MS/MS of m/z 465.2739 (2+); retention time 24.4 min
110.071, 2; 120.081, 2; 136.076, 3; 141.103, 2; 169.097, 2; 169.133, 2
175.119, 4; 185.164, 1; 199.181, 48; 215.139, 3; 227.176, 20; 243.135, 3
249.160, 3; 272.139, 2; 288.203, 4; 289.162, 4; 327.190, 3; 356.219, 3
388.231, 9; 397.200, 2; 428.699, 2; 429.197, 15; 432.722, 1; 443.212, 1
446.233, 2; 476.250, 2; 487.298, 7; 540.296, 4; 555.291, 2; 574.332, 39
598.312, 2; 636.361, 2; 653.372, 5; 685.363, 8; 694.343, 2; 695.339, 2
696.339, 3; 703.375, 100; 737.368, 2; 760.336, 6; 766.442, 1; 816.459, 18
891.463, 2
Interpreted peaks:
- y1, 175.119
- y2, 289.162
- y3, 388.231
- y4, 487.298
- y5, 574.332
- y6, 703.375
- y7, 816.459
- b2, 227.176
- b3, 356.219
- y2-NH3, 272.139
- y6-H2O, 685.363
- a2, 199.181
- int(LE-CO), 215.139
- int(LE), 243.135
Putative IDs:
#1 LLESVVNR - 0.99
Elemental formula: C40H72N12O13
Calculated mass: 928.5342 Da
Mass error: -1.0 ppm
Share of listed intensity explained: 76%
Protein: Putative ABC transporter ATP-binding protein YheS (yheS, A0A0D8FYT7)
Species: Ferrimicrobium acidiphilum
Precursor neutral mass: 928.533 Da

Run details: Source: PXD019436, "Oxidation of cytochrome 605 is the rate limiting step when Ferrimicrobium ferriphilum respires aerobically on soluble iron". Species of origin: Ferrimicrobium acidiphilum DSM 19497. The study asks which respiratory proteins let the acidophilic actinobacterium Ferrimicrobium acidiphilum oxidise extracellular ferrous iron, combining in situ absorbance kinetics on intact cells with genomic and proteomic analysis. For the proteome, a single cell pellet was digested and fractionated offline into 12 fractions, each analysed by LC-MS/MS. Proteolysis: trypsin. Instrument = Orbitrap Fusion; fragmentation = HCD.